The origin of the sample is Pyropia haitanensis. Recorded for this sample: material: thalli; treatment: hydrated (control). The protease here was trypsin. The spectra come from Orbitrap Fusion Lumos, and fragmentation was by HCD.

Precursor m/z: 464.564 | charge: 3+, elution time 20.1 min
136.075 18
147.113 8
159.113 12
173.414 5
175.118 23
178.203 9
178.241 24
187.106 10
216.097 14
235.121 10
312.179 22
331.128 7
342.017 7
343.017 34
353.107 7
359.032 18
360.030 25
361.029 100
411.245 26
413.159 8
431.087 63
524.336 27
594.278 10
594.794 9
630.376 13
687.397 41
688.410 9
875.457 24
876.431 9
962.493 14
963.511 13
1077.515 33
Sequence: VSQDSGMYLVHR (confident)
PTMs: none
Formula: C59H94N18O19S
Backbone bonds with an ion: 9 of 11
Neutral mass: 1390.670 Da
Order taken from the database: V1-S2, G6-M7
Fragment annotation: {"136.075": "imm(Y)", "159.113": "a2", "175.118": "y1", "187.106": "b2", "216.097": "internal-SQ", "312.179": "y2", "331.128": "internal-SQD", "411.245": "y3", "413.159": "b4-NH3", "524.336": "y4", "594.278": "y10-H2O++", "687.397": "y5", "875.457": "y7", "962.493": "y8", "1077.515": "y9"}